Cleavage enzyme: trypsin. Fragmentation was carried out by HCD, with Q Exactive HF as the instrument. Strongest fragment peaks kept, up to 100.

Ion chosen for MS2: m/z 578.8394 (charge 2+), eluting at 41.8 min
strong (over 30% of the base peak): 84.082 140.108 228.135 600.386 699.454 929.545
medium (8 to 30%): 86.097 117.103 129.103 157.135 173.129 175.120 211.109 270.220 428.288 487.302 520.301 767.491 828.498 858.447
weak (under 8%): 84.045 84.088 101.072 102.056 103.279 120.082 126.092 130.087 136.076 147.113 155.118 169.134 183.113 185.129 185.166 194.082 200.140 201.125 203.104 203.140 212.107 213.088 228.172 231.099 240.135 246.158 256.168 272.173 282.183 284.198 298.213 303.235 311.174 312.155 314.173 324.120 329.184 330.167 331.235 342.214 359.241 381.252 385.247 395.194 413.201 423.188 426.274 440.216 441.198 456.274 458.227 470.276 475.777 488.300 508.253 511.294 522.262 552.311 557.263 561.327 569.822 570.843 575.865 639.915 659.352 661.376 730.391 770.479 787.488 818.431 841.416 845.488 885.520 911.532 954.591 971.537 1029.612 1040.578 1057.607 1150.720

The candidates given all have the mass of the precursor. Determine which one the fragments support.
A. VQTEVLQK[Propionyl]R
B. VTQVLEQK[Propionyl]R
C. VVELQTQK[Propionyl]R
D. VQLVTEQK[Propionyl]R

Option A. Count of matched b and y ions: 11 for A, 7 for B, 4 for C and 6 for D.

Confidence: high
Matched peaks:
m/z 929.545: y7
m/z 228.135: b2
m/z 600.386: y4
m/z 699.454: y5
m/z 828.498: y6
m/z 211.109: b2-NH3
m/z 487.302: y3
m/z 175.120: y1
m/z 86.097: immonium L/I
m/z 520.301: y8-H2O 2+
m/z 359.241: y2
m/z 1040.578: y8-NH3
m/z 231.099: int(TE)
m/z 329.184: b3
m/z 200.140: a2
m/z 101.072: immonium Q
m/z 84.045: immonium E-H2O
m/z 330.167: int(TEV)
m/z 440.216: b4-H2O
m/z 213.088: int(TE-H2O)
m/z 311.174: b3-H2O
m/z 342.214: y2-NH3
m/z 470.276: y3-NH3
m/z 456.274: y7-H2O 2+
m/z 441.198: b4-NH3
m/z 458.227: b4
m/z 312.155: b3-NH3
m/z 911.532: y7-H2O
m/z 203.104: int(TE-CO)
m/z 426.274: int(LQK[Propionyl])
m/z 102.056: immonium E
m/z 1057.607: y8